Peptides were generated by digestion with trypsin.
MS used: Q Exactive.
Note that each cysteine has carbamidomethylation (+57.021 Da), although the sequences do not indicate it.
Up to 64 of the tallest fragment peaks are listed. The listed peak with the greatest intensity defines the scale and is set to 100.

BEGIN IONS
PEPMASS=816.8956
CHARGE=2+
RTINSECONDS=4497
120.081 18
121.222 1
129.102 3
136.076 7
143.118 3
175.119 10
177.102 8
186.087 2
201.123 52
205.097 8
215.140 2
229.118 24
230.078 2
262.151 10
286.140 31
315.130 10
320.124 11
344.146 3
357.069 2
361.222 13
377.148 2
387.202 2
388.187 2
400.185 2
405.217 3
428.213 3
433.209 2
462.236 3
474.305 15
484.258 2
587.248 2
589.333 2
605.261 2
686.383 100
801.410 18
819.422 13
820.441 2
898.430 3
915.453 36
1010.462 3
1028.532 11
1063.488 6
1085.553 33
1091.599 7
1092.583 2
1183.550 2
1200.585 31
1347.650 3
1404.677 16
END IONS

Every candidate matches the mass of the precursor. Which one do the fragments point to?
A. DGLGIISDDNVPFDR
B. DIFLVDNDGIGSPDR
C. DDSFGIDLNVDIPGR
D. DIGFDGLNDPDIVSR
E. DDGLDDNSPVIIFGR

Candidate D, DIGFDGLNDPDIVSR. b and y ions with a match: 3 for A, 4 for B, 1 for C, 17 for D and 1 for E.

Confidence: almost certain, 99%
Identified fragments: imm F at 120.081, y1 at 175.119, internal GF-CO at 177.102, a2 at 201.123, internal GF at 205.097, b2 at 229.118, internal ND at 230.078, y2 at 262.151, b3 at 286.140, internal GFD at 320.124, y3 at 361.222, internal GFDG at 377.148, internal DGLN at 400.185, b4 at 433.209, y4 at 474.305, b6-H2O at 587.248, y5 at 589.333, b6 at 605.261, y6 at 686.383, y7 at 801.410, y8-NH3 at 898.430, y8 at 915.453, y9 at 1028.532, y10 at 1085.553, y11-NH3 at 1183.550, y11 at 1200.585, y12 at 1347.650, y13 at 1404.677